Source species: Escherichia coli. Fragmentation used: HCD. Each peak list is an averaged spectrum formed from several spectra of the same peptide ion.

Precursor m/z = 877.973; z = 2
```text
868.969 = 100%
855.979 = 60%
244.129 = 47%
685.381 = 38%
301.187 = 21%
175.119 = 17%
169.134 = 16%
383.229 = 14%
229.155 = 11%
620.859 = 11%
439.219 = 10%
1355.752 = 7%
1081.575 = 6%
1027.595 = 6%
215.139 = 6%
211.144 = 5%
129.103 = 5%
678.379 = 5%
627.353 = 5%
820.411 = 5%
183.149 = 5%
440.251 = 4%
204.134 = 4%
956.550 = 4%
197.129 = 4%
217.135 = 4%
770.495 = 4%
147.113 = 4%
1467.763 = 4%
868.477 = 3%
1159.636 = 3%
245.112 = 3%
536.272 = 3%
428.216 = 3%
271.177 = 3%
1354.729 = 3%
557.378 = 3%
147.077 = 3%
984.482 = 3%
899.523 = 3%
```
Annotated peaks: 175.119 y1+ +R, 557.378 y5+, 770.495 y7+ +NV, 899.523 y8+ +E, 956.550 y9+ +G, 1027.595 y10+ +A, 620.859 y12++ +GR, 1467.763 b14+, 271.177 y2-NH3+, 868.969 parent-H2O++
Plausible peptides: {"LLDE(co2)GRAGENVGVLLR": 0.95}
Modified residues: carboxylation on E4; Explained intensity: 33%; Bonds covered: 8 of 15